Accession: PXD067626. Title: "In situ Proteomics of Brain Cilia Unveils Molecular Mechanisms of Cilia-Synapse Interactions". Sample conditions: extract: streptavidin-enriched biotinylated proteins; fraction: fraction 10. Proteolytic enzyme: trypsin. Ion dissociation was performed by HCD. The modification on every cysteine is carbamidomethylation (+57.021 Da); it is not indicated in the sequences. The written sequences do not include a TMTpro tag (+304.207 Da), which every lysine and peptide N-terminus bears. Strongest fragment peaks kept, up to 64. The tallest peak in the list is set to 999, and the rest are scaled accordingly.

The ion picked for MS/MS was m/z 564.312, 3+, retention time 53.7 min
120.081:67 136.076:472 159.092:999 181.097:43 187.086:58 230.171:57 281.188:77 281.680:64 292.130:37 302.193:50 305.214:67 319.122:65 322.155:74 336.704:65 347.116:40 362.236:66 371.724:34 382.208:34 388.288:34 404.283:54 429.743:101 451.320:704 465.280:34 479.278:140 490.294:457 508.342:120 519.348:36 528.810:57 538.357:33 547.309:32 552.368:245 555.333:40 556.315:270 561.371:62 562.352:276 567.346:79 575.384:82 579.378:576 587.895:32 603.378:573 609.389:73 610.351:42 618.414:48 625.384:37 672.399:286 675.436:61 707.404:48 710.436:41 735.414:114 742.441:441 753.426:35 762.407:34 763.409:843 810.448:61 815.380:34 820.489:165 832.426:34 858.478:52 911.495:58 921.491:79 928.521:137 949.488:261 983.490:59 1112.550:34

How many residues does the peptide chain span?
8 residues long.

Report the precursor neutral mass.
It is 1689.914 Da, since (m/z − 1.00728) × 3 gives that value.

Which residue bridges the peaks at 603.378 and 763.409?
Difference 160.031, in line with cysteine (C) with carbamidomethylation (residue mass 160.031).

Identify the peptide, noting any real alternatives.
* GQICWYQK | almost certain, 99%

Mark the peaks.
451.320 [y1+]; 579.378 [y2+]; 742.441 [y3+]; 371.724 [y3++]; 928.521 [y4+]; 362.236 [b1+]; 490.294 [b2+]; 603.378 [b3+]; 763.409 [b4+]; 949.488 [b5+]; 1112.550 [b6+]; 561.371 [y2-H2O+]; 562.352 [y2-NH3+]; 281.680 [y2-NH3++]; 911.495 [y4-NH3+]; 575.384 [a3+]; 735.414 [a4+]; 921.491 [a5+]; 292.130 [YQ internal]; 319.122 [CW-CO internal]; 347.116 [CW internal]; 136.076 [imm. Y]; 159.092 [imm. W]; 305.214 [cleaved tag]

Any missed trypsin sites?
Zero.

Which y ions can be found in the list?
y1, y2, y3 and y4.

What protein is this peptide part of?
Farnesyl pyrophosphate synthase (Fdps, Q920E5), residues 114 to 121.